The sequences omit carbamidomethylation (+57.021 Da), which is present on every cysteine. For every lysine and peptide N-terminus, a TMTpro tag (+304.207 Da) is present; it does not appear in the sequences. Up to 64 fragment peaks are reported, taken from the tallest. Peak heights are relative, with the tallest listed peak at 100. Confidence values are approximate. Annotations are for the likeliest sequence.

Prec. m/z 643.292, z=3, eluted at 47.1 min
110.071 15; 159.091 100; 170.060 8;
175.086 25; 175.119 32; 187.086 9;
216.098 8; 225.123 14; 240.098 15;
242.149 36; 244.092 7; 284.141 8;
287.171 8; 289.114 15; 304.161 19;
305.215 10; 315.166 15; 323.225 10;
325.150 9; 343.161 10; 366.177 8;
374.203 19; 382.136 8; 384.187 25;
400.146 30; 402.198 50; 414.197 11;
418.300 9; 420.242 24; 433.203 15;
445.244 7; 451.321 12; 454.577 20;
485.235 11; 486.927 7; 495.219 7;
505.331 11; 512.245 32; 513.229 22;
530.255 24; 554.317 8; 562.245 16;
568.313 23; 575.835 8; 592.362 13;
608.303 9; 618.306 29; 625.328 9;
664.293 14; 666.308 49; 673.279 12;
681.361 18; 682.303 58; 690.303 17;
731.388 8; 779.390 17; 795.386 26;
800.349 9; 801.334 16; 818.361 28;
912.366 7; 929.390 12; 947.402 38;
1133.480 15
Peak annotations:
m/z 159.091: imm(W)
m/z 175.119: y1
m/z 304.161: y2
m/z 305.215: tag ion
m/z 420.242: b1
m/z 433.203: y3
m/z 562.245: y4
m/z 618.306: b3-CH4SO
m/z 664.293: b3-H2O
m/z 673.279: y5-NH3
m/z 682.303: b3
m/z 690.303: y5
m/z 731.388: b4-CH4SO
m/z 795.386: b4
m/z 800.349: y6-H2O
m/z 801.334: y6-NH3
m/z 818.361: y6
m/z 929.390: y7-H2O
m/z 947.402: y7
m/z 1133.480: y8
Interpretation: DM[+15.9949]DLWEQQEEER [0.99]
Modifications: oxidation on M2 | Formula: C74[13C]7H123N19[15N]2O31S | Monoisotopic mass: 1926.8590 Da | Intensity explained: 42% | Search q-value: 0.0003 | Protein: Eukaryotic translation initiation factor 3 subunit A (EIF3A, Q14152) | Order not shown by the fragments: M2-D3

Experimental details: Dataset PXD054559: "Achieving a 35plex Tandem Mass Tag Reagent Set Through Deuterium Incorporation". The sample was taken from Homo sapiens. Conditions of this sample: material: cells. Protease for the digest: trypsin. Fragmentation type: HCD.